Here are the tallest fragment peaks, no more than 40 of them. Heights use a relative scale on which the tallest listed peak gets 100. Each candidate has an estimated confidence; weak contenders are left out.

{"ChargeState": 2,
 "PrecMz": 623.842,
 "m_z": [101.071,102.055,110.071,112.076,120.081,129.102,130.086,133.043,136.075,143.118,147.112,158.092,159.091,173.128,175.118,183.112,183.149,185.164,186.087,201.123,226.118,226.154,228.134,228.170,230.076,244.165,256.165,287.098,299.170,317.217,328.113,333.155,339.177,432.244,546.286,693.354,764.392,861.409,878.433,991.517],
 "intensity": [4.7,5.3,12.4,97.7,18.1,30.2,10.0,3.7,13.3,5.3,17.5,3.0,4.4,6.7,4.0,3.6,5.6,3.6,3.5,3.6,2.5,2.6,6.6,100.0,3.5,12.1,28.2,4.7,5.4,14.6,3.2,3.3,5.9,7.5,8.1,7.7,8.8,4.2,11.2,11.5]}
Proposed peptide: K[Formyl]VINAFNDGLK [50%] / [Formyl]-KVINAFNDGLK [30%]
The doubt is over which residue is modified.
Precursor neutral mass: 1245.669 Da
Fragment ions under the best match:
| m/z | ion |
|---|---|
| 120.081 | immonium F |
| 129.102 | a1 |
| 130.086 | y1-17 |
| 147.112 | y1 |
| 158.092 | int NA-28 |
| 186.087 | int NA |
| 228.134 | int IN |
| 228.170 | a2 |
| 230.076 | int ND |
| 256.165 | b2 |
| 287.098 | int NDG |
| 299.170 | int INA |
| 317.217 | y3 |
| 333.155 | int NAF |
| 432.244 | y4 |
| 546.286 | y5 |
| 693.354 | y6 |
| 764.392 | y7 |
| 861.409 | y8-17 |
| 878.433 | y8 |
| 991.517 | y9 |

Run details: The biological source of the sample is Rattus norvegicus. The protease used was trypsin.